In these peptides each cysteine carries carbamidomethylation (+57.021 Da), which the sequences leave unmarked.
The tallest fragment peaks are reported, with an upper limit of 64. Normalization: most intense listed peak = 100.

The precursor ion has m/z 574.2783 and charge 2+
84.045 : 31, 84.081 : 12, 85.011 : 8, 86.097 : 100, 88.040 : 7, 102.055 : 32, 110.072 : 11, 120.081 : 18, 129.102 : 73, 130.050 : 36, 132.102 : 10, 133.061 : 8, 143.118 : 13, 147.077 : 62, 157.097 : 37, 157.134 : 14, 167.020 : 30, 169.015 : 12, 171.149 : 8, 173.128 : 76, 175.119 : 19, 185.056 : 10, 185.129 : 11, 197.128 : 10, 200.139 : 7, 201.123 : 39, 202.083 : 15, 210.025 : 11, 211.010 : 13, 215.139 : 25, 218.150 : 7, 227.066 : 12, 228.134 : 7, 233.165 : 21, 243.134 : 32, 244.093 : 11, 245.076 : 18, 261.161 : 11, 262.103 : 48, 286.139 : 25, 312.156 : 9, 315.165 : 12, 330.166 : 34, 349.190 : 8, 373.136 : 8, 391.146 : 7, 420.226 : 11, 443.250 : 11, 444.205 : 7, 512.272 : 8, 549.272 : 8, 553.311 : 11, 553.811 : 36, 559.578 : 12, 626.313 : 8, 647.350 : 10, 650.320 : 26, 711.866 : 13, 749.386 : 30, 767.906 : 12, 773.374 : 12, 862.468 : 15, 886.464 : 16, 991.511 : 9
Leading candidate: SIELSNIEDQ
ID confidence: 99%
Modified residues: none | Chemical formula: C47H78N12O21 | Theoretical neutral mass: 1146.5404 Da | Error: +1.4 ppm | Bonds covered: 6 of 9 | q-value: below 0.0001 | From protein: Pyrroline-5-carboxylate reductase (proC, A0AAU8WQI6) | Residues: 262-271 | Organism: Staphylococcus aureus | Measured neutral mass: 1146.542 Da | Order taken from the database: S1-I2, S5-I7
What each peak is: 84.05 E-18 immonium; 86.10 L/I immonium; 88.04 D immonium; 102.06 E immonium; 130.05 y1-17; 147.08 y1; 173.13 a2; 201.12 b2; 244.09 y2-18; 245.08 y2-17; 262.10 y2; 312.16 b3-18; 315.17 int. LSN; 330.17 b3; 373.14 y3-18; 391.15 y3; 443.25 b4; 512.27 b5-18; 626.31 b6-18

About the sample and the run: In terms of species, the sample is from Staphylococcus aureus. Sample conditions: material: cytoplasmic proteins; method: label-free nanoLC-MS/MS. Digestion enzyme: trypsin.